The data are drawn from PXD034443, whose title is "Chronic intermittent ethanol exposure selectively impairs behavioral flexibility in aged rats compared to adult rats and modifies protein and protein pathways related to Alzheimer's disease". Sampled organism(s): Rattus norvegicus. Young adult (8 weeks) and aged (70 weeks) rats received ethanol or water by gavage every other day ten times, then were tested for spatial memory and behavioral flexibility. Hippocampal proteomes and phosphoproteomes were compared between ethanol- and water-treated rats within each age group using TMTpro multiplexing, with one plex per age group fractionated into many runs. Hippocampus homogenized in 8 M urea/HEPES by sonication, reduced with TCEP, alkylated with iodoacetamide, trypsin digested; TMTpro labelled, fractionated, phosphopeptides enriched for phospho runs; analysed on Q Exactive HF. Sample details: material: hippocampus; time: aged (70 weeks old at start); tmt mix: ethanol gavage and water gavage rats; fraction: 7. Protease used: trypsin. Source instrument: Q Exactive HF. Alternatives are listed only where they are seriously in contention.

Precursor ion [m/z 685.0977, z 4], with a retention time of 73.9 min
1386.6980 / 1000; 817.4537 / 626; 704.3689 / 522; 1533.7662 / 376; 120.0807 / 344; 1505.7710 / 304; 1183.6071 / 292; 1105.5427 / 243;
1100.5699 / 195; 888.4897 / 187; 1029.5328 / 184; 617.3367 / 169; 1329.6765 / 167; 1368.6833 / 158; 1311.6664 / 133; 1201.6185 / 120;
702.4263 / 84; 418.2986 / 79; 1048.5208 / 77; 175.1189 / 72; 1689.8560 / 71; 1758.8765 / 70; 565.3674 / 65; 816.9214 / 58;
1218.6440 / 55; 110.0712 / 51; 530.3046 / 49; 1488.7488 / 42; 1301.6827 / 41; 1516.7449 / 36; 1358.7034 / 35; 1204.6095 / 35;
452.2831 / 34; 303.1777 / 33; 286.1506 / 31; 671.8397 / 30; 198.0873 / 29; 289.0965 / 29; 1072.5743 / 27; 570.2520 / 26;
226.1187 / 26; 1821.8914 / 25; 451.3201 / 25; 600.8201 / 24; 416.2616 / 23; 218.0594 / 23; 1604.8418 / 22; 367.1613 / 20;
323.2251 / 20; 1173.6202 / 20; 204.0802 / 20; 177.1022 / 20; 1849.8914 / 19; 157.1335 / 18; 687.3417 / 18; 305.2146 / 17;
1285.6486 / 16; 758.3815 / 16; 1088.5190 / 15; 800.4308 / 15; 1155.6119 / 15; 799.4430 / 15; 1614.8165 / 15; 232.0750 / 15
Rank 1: (tmtpro)-FLHDPDATQGFVGC(cam)ALSSNIQR
Match probability: 99%
Not ruled out: -
Chemical formula: C113[13C]7H186N32[15N]2O37S
Monoisotopic mass: 2736.3614 Da
Precursor mass error: +0.1 ppm
Bond coverage: 19 of 21
Protein match: Methanethiol oxidase (Selenbp1, Q8VIF7)
Location: 255-276
Neutral mass: 2736.362 Da
Ion assignments:
- 110.0712: imm. H
- 120.0807: imm. F
- 175.1189: y1
- 204.0802: int(C(cam)A-CO)
- 218.0594: int(GC(cam))
- 232.0750: int(C(cam)A)
- 286.1506: y2-NH3
- 289.0965: int(GC(cam)A)
- 303.1777: y2
- 305.2146: tag ion
- 416.2616: y3
- 452.2831: b1
- 530.3046: y4
- 565.3674: b2
- 570.2520: int(PDATQG)
- 617.3367: y5
- 687.3417: y6-NH3
- 702.4263: b3
- 704.3689: y6
- 758.3815: b11-H2O 2+
- 799.4430: b4-H2O
- 800.4308: y7-NH3
- 816.9214: b12 2+
- 817.4537: b4
- 888.4897: y8
- 1029.5328: b6
- 1048.5208: y9
- 1072.5743: a7
- 1088.5190: y10-NH3
- 1100.5699: b7
- 1105.5427: y10
- 1173.6202: a8
- 1183.6071: b8-H2O
- 1201.6185: b8
- 1204.6095: y11
- 1301.6827: a9
- 1311.6664: b9-H2O
- 1329.6765: b9
- 1358.7034: a10
- 1368.6833: b10-H2O
- 1386.6980: b10
- 1505.7710: a11
- 1516.7449: b11-NH3
- 1533.7662: b11
- 1614.8165: b12-H2O
- 1689.8560: b13
- 1821.8914: a14
- 1849.8914: b14